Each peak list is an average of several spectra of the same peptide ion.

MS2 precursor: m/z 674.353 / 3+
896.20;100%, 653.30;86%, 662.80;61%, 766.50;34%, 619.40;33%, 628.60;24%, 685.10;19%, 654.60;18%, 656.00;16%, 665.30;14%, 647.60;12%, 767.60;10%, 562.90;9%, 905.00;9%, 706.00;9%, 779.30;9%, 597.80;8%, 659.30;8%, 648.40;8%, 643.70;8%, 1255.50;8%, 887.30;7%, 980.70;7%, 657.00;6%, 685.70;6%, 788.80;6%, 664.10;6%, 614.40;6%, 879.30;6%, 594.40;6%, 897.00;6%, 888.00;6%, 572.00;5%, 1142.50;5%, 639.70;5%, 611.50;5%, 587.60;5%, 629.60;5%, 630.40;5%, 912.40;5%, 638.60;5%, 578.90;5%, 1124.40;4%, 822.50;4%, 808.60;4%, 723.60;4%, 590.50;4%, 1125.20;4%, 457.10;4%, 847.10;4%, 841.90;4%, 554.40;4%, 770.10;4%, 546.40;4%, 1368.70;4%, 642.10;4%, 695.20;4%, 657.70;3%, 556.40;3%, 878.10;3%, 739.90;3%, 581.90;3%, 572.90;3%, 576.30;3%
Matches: {"LVFSFTM[+15.9949]AQTLIPFFDK": "99%"}
Modifications: oxidation on M7; Calculated mass: 2020.0380 Da; Backbone bonds with an ion: 9 of 16; Protein: Uncharacterized mitochondrial carrier C1682.09c (SPCC1682.09c, O74439); Protein positions: 281-297
Marked peaks:
556.40	y4
653.30	y5
766.50	y6
980.70	y8
590.50	y10(2+)
664.10	y11(2+)
905.00	y15(2+)
594.40	b5
1142.50	b10
572.00	b10(2+)
628.60	b11(2+)
1368.70	b12
685.10	b12(2+)
896.20	y15-H2O(2+)
576.30	b5-H2O
562.90	b10-H2O(2+)
619.40	b11-H2O(2+)
779.30	y13-H2O(2+) or y13-NH3(2+)
767.60	y6+i

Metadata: Sampled organism(s): Schizosaccharomyces pombe. Fragmentation: CID. MS2 resolution: low (0.5 m/z tolerance).